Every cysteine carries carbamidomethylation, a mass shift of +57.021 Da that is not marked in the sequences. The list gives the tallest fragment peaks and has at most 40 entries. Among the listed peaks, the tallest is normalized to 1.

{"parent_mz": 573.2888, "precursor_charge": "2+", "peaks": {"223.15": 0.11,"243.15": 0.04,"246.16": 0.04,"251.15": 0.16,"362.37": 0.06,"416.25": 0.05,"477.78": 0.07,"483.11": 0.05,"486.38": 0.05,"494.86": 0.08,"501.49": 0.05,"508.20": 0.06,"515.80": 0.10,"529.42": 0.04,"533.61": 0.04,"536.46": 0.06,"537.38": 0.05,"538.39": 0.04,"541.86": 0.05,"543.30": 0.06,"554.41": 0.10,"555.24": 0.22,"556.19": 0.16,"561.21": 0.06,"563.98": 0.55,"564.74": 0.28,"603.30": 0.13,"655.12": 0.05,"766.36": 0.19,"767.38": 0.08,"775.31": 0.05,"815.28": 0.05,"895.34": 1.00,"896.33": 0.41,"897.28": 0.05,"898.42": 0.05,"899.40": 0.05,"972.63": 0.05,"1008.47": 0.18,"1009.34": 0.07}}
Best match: HIEYSANGVR
Conf.: 0.99
Modifications: none
Calculated mass: 1144.5625 Da
Precursor mass error: +0.5 ppm
Intensity explained: 59%
Bond coverage: 5 of 9
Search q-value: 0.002
Protein match: Amine oxidase domain-containing protein (KP509_30G040400, A0A8T2R1R6)
Residues: 264-273
Order not shown by the fragments: S5-N7, G8-R10
Fragment annotation: 895.34: y8, 563.98: prec-H2O²⁺, 896.33: y8+i, 766.36: y7, 1008.47: y9, 251.15: b2, 603.30: y6, 223.15: a2, 767.38: y7+i, 1009.34: y9+i, 543.30: b4, 815.28: b7

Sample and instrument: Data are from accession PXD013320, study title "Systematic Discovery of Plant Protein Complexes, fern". Derived from Ceratopteris richardii. Sample conditions: run type: fraction series; material: frond extract; extract: native extract, size exclusion chromatography. enzyme=trypsin. Acquisition instrument: Orbitrap Fusion. Fragments were measured at unit resolution, so match them within 0.5 m/z.